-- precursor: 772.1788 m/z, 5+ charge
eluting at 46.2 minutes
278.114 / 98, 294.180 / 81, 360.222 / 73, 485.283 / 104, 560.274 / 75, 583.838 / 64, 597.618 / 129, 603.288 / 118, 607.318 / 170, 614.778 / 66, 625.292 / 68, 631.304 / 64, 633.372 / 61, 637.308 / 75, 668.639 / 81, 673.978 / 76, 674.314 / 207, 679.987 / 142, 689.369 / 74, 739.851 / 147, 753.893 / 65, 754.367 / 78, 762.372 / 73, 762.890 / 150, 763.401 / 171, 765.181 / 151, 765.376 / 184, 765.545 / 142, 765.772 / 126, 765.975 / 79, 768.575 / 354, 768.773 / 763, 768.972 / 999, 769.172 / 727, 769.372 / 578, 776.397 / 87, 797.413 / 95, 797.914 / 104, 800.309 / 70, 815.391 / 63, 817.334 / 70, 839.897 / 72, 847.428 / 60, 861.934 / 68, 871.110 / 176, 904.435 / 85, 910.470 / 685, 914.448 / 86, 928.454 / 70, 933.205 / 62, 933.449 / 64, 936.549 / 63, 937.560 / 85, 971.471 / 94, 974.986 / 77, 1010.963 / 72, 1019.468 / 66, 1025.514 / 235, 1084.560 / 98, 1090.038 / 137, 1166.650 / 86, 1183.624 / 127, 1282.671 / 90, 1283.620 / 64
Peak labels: 768.972 is precursor-17(5+) iso1 | 768.773 is precursor-17(5+) | 769.172 is precursor-17(5+) iso2 | 910.470 is y17(2+) | 769.372 is precursor-17(5+) iso3 | 768.575 is precursor-18(5+) | 1025.514 is y19(2+) | 871.110 is y24(3+) | 607.318 is y17(3+) | 679.987 is b18(3+) | 1090.038 is y20(2+) | 603.288 is b16(3+) | 797.914 is y15(2+) iso1 | 797.413 is y15(2+) | 971.471 is y27(3+) | 904.435 is b16(2+) | 294.180 is y2 | 974.986 is y18(2+) | 560.274 is b15(3+) | 762.372 is b14-18(2+) | 1010.963 is b18-17(2+) | 839.897 is b15(2+) | 817.334 is b7 | 928.454 is y26(3+) | 800.309 is b7-17 | 861.934 is y16(2+) | 1019.468 is b18(2+) | 614.778 is b11-18(2+) | 753.893 is y14(2+)
First choice: QDSNRSEKEATPVVHETEPESGSQPRPAVLSGYFK
Confidence in the match: 0.90
Runners-up: n/a
Modified residues: none; Error: -2.3 ppm; Matched intensity: 65%; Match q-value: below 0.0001; Protein match: Protein PRRC2C (PRRC2C, Q9Y520); Protein's organism: Homo sapiens; Measured neutral mass: 3855.858 Da; Residues the ladder does not order: Q1-E7, A10-T11, P12-H15, G22-Y33, F34-K35

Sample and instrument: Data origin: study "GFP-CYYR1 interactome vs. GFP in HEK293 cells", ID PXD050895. The sample is from Homo sapiens. Experimental condition: strain: HEK293; material: cell lysate; extract: GFP-Trap affinity pull-down. Protease for the digest: trypsin. Acquired on Q Exactive HF-X with HCD.